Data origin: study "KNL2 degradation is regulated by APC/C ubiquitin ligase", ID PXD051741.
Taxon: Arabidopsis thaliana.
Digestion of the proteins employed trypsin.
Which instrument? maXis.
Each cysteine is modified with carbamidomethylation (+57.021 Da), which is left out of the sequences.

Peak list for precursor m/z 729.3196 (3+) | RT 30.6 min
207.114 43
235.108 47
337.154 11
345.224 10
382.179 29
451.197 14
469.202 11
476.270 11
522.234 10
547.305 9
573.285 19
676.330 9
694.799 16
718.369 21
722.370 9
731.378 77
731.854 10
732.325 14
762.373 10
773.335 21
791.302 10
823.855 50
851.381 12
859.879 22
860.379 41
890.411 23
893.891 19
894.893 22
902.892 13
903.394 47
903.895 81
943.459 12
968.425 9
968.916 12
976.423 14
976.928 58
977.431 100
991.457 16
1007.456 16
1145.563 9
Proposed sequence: AYFSATSAH[Oxidation]T[Dehydrated]CTGDGNAMVAR (0.40)
Measured neutral mass: 2184.937 Da
Interpreted peaks: a2 at 207.114; b2 at 235.108; y3 at 345.224; b3 at 382.179; b4-H2O at 451.197; b4 at 469.202; y4 at 476.270; b5-H2O at 522.234; y5 at 547.305; y7 at 718.369; y15++ at 773.335; y16++ at 823.855; y9 at 890.411; y18-H2O++ at 893.891; y18++ at 902.892; y19++ at 976.423; y10 at 991.457